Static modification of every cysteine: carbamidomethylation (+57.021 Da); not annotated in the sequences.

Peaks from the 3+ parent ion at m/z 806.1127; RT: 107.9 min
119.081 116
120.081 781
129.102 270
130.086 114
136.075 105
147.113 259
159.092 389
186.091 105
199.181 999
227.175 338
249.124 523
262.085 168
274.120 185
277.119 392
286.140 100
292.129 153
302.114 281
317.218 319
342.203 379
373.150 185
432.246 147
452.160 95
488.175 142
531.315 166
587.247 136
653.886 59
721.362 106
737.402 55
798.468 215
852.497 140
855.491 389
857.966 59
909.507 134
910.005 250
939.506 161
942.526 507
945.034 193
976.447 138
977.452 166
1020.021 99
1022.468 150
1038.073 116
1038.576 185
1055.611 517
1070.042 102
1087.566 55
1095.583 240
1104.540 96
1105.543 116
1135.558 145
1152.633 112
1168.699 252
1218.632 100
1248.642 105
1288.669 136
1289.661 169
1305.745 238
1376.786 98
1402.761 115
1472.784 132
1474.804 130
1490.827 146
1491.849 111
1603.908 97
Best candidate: ILDWADVINAHIISGPGIVDGLK
Match confidence: 0.99
Mods: none
Elemental formula: C111H178N28O32
Calculated mass: 2415.3162 Da
Precursor mass error: +0.0 ppm
Explained intensity: 62%
Bond coverage: 17 of 22
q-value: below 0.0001
Stretches of unproven order: D6-V7, P16-I18, G21-L22
Identified fragments: 129.10 y1-H2O | 130.09 y1-NH3 | 147.11 y1 | 159.09 imm. W | 199.18 a2 | 227.18 b2 | 274.12 internal DW-CO | 286.14 internal ADV | 302.11 internal DW | 317.22 y3 | 342.20 b3 | 373.15 internal DWA | 432.25 y4 | 488.18 internal DWAD | 531.32 y5 | 737.40 y15-NH3++ | 798.47 y8 | 855.49 y9 | 909.51 y18++ | 910.01 y18++ iso1 | 942.53 y10 | 945.03 y19++ | 1038.07 y20++ | 1038.58 y11-NH3 | 1055.61 y11 | 1095.58 y21++ | 1168.70 y12 | 1248.64 b11 | 1305.75 y13 | 1376.79 y14 | 1474.80 b13 | 1490.83 y15 | 1603.91 y16
Another precursor seems to contribute: FETCYQIALAIKDEVEDLEK (3+), giving 277.12 b2 | 976.45 y8 | 1104.54 y9 | 1288.67 y11 | 1472.78 y13

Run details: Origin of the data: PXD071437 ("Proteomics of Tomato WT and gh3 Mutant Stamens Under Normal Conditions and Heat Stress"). Biological source: Solanum lycopersicum. Proteins were cut into peptides with trypsin. The instrument was Q Exactive.